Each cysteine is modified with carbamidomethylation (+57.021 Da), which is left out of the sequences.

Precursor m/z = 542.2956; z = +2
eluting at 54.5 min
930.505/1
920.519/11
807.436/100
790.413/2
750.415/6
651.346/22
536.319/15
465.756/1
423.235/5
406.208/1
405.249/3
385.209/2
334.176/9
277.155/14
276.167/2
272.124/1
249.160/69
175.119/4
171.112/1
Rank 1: YLGVDLFTR [99%]
Calculated monoisotopic mass: 1082.5760 Da | Mass error: +0.6 ppm | Intensity explained: 98% | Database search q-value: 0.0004 | Measured neutral mass: 1082.577 Da
Annotation:
y7	807.436
a2	249.160
y5	651.346
y4	536.319
b2	277.155
y8	920.519
b3	334.176
y6	750.415
y3	423.235
y1	175.119
b7-H2O	790.413
y2	276.167
int. LGVD	385.209
y3-NH3	406.208
int. LG	171.112
int. GVD	272.124

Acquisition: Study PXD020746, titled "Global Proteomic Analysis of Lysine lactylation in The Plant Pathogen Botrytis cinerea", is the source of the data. Experimental condition: organism: Botrytis cinerea; strain: B05.10; material: mycelium; genotype: wild type; medium: YEPD; extract: anti-lactyllysine enriched tryptic peptides. Digestion was done with trypsin. MS2 spectra: HCD, acquired on Q Exactive HF.